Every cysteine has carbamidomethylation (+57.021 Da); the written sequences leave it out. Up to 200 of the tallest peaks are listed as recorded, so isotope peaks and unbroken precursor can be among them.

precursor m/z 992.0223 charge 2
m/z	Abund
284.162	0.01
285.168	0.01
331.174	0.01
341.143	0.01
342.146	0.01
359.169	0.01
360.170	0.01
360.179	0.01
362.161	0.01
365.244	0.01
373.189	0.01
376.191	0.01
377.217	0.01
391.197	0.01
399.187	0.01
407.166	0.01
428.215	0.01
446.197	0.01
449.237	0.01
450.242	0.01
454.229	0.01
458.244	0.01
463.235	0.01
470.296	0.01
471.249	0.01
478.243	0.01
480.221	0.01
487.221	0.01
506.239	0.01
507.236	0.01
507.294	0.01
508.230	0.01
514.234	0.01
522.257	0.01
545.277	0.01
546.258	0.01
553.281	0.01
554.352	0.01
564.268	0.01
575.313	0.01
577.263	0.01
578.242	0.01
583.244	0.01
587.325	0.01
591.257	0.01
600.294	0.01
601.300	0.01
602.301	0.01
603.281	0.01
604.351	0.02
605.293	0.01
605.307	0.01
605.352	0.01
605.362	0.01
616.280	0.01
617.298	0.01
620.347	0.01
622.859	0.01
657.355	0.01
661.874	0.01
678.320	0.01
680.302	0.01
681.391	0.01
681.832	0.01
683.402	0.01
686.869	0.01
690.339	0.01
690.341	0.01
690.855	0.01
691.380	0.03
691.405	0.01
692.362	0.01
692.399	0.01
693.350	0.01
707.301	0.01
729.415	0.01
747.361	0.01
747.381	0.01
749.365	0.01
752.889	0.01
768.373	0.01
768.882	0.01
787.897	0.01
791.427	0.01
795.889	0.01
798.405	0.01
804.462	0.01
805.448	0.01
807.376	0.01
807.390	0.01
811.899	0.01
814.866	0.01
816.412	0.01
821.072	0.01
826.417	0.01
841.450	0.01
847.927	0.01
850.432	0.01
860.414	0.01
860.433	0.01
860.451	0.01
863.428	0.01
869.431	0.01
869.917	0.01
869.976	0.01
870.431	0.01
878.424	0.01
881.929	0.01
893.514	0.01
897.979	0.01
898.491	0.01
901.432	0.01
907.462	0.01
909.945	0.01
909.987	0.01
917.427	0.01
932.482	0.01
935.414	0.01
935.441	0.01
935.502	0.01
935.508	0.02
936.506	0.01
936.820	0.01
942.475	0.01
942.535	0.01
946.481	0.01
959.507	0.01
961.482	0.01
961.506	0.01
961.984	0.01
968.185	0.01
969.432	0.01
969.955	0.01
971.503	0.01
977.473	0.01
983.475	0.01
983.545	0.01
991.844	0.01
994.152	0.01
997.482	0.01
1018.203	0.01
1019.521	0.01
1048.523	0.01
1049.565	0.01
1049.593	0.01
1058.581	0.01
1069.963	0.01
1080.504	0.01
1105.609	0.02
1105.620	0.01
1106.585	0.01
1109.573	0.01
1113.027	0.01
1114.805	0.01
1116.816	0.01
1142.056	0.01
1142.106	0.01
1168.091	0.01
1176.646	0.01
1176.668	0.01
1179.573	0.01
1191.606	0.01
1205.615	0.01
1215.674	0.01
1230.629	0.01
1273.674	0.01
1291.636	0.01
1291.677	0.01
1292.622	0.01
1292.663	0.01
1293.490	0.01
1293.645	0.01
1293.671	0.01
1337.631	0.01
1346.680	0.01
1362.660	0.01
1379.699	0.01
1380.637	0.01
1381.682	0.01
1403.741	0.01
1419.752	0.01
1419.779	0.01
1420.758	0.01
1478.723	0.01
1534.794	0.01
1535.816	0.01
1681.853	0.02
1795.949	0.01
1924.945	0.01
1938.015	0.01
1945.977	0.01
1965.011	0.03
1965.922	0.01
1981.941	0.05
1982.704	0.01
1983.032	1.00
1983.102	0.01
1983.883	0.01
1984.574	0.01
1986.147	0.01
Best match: TSIFDKDAGIMLSPNFVK, 90%
Elemental formula: C90H143N21O27S
Error: +5.9 ppm
Share of listed intensity explained: 75%
Bond coverage: 15 of 17
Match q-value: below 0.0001
Protein match: Glyceraldehyde-3-phosphate dehydrogenase (gap, A0A3M7L5I1)
Location: 292-309
Protein's organism: Chryseobacterium nematophagum
Ion assignments:
m/z 284.162: b3-H2O
m/z 449.237: b4
m/z 507.294: y4
m/z 546.258: b5-H2O
m/z 564.268: b5
m/z 587.325: y5-NH3
m/z 604.351: y5
m/z 605.352: y5 13C
m/z 681.832: b13-NH3^2
m/z 690.341: b13^2
m/z 691.380: y6
m/z 692.362: b6
m/z 795.889: b15^2
m/z 804.462: y7
m/z 807.390: b7
m/z 850.432: a8
m/z 860.414: b8-H2O
m/z 860.433: b16-H2O^2
m/z 869.431: b16^2
m/z 878.424: b8
m/z 897.979: y16^2
m/z 917.427: b9-H2O
m/z 932.482: y17-H2O^2
m/z 935.441: b9
m/z 935.508: y8
m/z 936.506: y8 13C
m/z 1048.523: b10
m/z 1105.609: y10
m/z 1176.646: y11
m/z 1179.573: b11
m/z 1273.674: y12-H2O
m/z 1291.677: y12
m/z 1292.663: b12
m/z 1293.671: b12 13C
m/z 1362.660: b13-NH3
m/z 1379.699: b13
m/z 1419.779: y13
m/z 1534.794: y14
m/z 1681.853: y15
m/z 1983.032: precursor

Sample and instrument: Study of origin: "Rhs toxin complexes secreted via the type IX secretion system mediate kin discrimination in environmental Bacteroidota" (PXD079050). The sample was taken from Chryseobacterium nematophagum. Sample details: material: culture supernatant (secreted proteins); time: overnight culture; extract: TCA precipitation. Cleaved with trypsin. Instrument | timsTOF HT.